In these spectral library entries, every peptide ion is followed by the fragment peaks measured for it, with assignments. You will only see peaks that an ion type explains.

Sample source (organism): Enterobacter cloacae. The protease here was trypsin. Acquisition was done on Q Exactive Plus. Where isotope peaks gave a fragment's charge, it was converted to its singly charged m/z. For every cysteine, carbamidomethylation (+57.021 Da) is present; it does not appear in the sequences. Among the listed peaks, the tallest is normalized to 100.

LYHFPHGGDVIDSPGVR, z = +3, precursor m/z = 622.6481
136.076 <96> = Y immonium
158.092 <7> = y1-NH3
175.119 <64> = y1
235.118 <9> = internal PH
249.160 <35> = a2
285.135 <25> = internal HF
301.129 <11> = internal YH
331.209 <20> = y3
398.203 <7> = b6++
414.215 <34> = b3
428.267 <26> = y4
464.190 <9> = internal PHGGD
515.296 <96> = y5
563.263 <9> = internal PHGGDV
630.322 <100> = y6
726.862 <8> = y14++
743.407 <41> = y7
744.398 <12> = y7 isotope
745.390 <10> = y7 2nd isotope
1024.465 <76> = b9
1071.547 <26> = y11
1072.537 <9> = y11 isotope
1095.537 <30> = a10
1123.532 <10> = b10
1208.609 <83> = y12
1589.796 <7> = y15
Certainty: 0.99

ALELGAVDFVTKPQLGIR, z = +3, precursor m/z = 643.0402
143.118 <2> = internal LG-CO
157.134 <72> = a2
171.113 <5> = internal LG
173.129 <4> = internal VT-CO
175.119 <10> = y1
183.113 <4> = internal VT-H2O
185.129 <58> = b2
201.124 <23> = internal VT
215.106 <3> = internal VD
215.139 <22> = internal LE-CO
219.150 <6> = internal FV-CO
225.124 <7> = internal LE-H2O
228.135 <3> = internal GAV
230.151 <7> = internal TK
235.107 <3> = internal DF-CO
242.150 <7> = internal QL
243.134 <14> = internal LE
247.145 <4> = internal FV
263.104 <6> = internal DF
282.145 <4> = internal ELG-H2O
286.140 <4> = internal AVD
300.155 <3> = internal ELG
314.171 <30> = b3
343.162 <8> = internal GAVD
345.225 <4> = y3
362.171 <7> = internal VDF
371.193 <5> = internal ELGA
427.257 <2> = b4
433.207 <2> = internal AVDF
458.311 <2> = y4
463.221 <3> = internal DFVT
683.421 <100> = y6
811.517 <30> = y7
912.565 <87> = y8
1011.633 <41> = y9
1158.702 <51> = y10
1273.729 <73> = y11
1372.799 <41> = y12
1443.841 <15> = y13
1482.846 <3> = y14-H2O
1500.856 <93> = y14
1595.926 <2> = y15-H2O
1613.940 <49> = y15
1724.976 <13> = y16-H2O
1742.984 <36> = y16
Certainty: 0.99